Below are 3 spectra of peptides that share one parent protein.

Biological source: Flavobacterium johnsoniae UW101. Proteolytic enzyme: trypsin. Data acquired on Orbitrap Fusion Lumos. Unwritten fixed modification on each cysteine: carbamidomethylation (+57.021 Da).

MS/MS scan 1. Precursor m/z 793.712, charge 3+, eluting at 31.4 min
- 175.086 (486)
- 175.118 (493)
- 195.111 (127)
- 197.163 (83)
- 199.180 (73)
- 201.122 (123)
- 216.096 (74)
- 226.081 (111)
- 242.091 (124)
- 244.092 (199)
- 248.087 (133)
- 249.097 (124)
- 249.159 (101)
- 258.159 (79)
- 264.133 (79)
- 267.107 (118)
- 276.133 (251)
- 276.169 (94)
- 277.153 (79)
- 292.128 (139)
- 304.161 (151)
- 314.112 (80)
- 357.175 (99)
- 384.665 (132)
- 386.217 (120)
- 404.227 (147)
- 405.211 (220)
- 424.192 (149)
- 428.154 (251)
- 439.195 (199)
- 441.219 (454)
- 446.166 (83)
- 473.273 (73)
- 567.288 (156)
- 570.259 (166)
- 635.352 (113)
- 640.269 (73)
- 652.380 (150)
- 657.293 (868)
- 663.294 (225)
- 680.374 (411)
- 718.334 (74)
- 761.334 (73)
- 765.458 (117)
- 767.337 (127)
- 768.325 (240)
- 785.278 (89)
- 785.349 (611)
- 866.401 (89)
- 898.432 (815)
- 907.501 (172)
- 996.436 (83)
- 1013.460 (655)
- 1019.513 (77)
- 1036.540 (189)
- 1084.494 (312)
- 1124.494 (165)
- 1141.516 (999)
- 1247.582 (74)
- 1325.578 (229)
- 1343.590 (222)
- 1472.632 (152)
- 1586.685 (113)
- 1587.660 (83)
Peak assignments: 175.12 [y1+] | 304.16 [y2+] | 441.22 [y3+] | 570.26 [y4+] | 657.29 [y5+] | 785.35 [y6+] | 898.43 [y7+] | 1013.46 [y8+] | 1084.49 [y9+] | 1141.52 [y10+] | 1343.59 [y11+] | 1472.63 [y12+] | 1586.69 [y13+] | 276.17 [b2+] | 404.23 [b3+] | 567.29 [b4+] | 680.37 [b5+] | 907.50 [b7+] | 1036.54 [b8+] | 424.19 [y3-NH3+] | 640.27 [y5-NH3+] | 767.34 [y6-H2O+] | 768.33 [y6-NH3+] | 384.67 [y6-NH3++] | 996.44 [y8-NH3+] | 1124.49 [y10-NH3+] | 1325.58 [y11-H2O+] | 663.29 [y11-H2O++] | 258.16 [b2-H2O+] | 386.22 [b3-H2O+] | 1019.51 [b8-NH3+] | 652.38 [a5+] | 216.10 [internal QS] | 226.08 [internal NE-H2O] | 244.09 [internal NE] | 249.10 [internal EH-H2O] | 249.16 [internal YL-CO] | 264.13 [internal QY-CO] | 267.11 [internal EH] | 276.13 [internal FQ] | 277.15 [internal YL] | 292.13 [internal QY] | 357.18 [internal INE] | 405.21 [internal QYL] | 428.15 [internal NEW(+15.99)-H2O] | 439.20 [internal FQY] | 446.17 [internal NEW(+15.99)]
Peptide matches:
  KFQYLINEW(+15.99)GADLQSEHER [90%]

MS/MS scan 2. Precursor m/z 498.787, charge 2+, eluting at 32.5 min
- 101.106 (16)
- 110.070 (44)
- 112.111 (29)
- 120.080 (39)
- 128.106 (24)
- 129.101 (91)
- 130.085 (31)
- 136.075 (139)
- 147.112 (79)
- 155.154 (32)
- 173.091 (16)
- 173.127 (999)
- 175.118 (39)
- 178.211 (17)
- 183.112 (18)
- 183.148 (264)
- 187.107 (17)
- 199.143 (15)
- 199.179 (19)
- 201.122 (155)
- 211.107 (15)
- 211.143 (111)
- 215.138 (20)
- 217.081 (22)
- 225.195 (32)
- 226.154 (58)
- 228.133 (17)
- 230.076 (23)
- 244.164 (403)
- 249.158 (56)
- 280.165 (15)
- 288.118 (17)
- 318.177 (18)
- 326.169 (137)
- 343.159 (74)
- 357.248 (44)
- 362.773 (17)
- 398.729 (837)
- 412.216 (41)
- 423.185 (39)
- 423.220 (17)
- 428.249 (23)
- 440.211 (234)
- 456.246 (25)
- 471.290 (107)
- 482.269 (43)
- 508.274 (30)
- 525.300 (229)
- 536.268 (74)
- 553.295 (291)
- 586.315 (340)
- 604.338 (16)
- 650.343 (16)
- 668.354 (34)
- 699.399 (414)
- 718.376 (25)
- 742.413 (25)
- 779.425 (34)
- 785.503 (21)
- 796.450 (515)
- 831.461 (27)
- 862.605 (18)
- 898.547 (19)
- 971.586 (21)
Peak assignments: 147.11 [y1+] | 244.16 [y2+] | 357.25 [y3+] | 471.29 [y4+] | 586.32 [y5+] | 699.40 [y6+] | 796.45 [y7+] | 398.73 [y7++] | 201.12 [b2+] | 129.10 [y1-H2O+] | 130.09 [y1-NH3+] | 226.15 [y2-H2O+] | 779.43 [y7-NH3+] | 183.11 [b2-H2O+] | 280.17 [b3-H2O+] | 508.27 [b5-H2O+] | 173.13 [a2+] | 183.15 [internal LP-CO] | 211.14 [internal LP] | 228.13 [internal NL] | 230.08 [internal DN] | 326.17 [internal PLD] | 343.16 [internal LDN] | 440.21 [internal PLDN] | 456.25 [internal LDNL] | 553.30 [internal PLDNL] | 650.34 [internal PLDNLP] | 101.11 [Imm-K]
Peptide matches:
  SLPLDNLPK [99%]

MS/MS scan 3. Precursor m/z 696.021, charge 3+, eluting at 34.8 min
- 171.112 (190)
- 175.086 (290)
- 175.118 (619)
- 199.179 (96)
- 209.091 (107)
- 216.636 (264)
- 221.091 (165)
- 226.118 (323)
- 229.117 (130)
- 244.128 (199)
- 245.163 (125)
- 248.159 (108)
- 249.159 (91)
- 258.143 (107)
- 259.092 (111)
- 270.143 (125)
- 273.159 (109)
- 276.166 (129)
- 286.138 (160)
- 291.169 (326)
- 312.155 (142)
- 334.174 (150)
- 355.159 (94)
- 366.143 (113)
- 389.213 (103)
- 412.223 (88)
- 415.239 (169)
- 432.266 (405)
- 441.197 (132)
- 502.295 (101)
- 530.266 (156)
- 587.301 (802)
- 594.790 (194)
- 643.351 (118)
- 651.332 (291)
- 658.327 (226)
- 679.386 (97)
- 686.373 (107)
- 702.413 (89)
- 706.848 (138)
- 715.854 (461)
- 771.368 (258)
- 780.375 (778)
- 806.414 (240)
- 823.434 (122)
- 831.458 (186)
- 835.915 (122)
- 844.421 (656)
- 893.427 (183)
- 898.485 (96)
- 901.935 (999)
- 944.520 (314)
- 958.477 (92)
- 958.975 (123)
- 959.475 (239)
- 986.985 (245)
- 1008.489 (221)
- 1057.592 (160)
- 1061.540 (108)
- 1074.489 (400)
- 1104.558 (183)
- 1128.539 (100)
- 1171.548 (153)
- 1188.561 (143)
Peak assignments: 175.12 [y1+] | 432.27 [y3+] | 216.64 [y3++] | 823.43 [y6+] | 412.22 [y6++] | 594.79 [y8++] | 651.33 [y9++] | 715.85 [y10++] | 780.38 [y11++] | 844.42 [y12++] | 901.94 [y13++] | 958.48 [y14++] | 986.99 [y15++] | 658.33 [y15+++] | 171.11 [b2+] | 898.49 [b8+] | 1061.54 [b9+] | 415.24 [y3-NH3+] | 530.27 [y4-NH3+] | 643.35 [y5-NH3+] | 806.41 [y6-NH3+] | 1008.49 [y7-NH3+] | 1171.55 [y8-NH3+] | 706.85 [y10-H2O++] | 771.37 [y11-H2O++] | 835.92 [y12-NH3++] | 893.43 [y13-NH3++] | 229.12 [internal ID] | 244.13 [internal DK] | 258.14 [internal KE] | 259.09 [internal EE] | 286.14 [internal GID] | 366.14 [internal YW(+15.99)] | 958.98 [y14++ isotope] | 959.48 [y14++ 2nd isotope]
Peptide matches:
  LGIDKEELYW(+15.99)YLDTRR [90%]

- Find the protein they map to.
  Asparagine--tRNA ligase (asnC, A5FME6).

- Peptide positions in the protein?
  SLPLDNLPK (174-182), KFQYLINEWGADLQSEHER (336-354), LGIDKEELYWYLDTRR (425-440).

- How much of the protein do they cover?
  44 of 481 residues; coverage 9%.